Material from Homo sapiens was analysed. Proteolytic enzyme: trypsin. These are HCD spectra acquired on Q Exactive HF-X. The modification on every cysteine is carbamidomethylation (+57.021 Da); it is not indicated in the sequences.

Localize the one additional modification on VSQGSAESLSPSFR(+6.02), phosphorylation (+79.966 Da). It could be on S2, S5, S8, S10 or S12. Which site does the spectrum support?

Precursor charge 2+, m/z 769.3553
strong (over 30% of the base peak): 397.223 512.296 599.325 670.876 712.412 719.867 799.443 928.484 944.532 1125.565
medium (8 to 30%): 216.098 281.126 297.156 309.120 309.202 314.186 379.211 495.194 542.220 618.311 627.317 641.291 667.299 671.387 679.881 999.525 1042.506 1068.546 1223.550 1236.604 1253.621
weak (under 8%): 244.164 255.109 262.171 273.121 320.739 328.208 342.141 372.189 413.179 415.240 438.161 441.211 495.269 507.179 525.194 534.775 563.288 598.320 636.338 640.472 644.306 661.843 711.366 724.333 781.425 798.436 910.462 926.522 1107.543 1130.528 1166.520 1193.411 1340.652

A fit to b4 at 372.189, y10 at 1166.520 and y11 at 1223.550 is obtained with S5 and not with S2. With the modification on S5 there is a fit to y7 at 799.443, y8 at 928.484 and y9 at 999.525; with it on S8 there is not. Localization to S5 is in line with y5 at 599.325, y7 at 799.443 and y8 at 928.484; localization to S10 is not. Position of the modification: S5. Written out: VSQGS(+79.97)AESLSPSFR(+6.02).

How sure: confident
Fragment matches:
1125.565: y11-H3PO4
799.443: y7
599.325: y5
512.296: y4
928.484: y8
712.412: y6
999.525: y9
1068.546: y10-H3PO4
627.317: y12-H3PO4(2+)
216.098: internal SQ
297.156: b3-H2O
641.291: b7-H3PO4
1223.550: y11
667.299: y12-H2O(2+)
1253.621: y12-H3PO4
534.775: y10-H3PO4(2+)
1166.520: y10
273.121: internal SQG
563.288: y11-H3PO4(2+)
1340.652: y13-H3PO4
255.109: internal SQG-H2O
415.240: y3
495.269: y4-NH3
372.189: b4
441.211: b5-H3PO4
781.425: y7-H2O
328.208: y2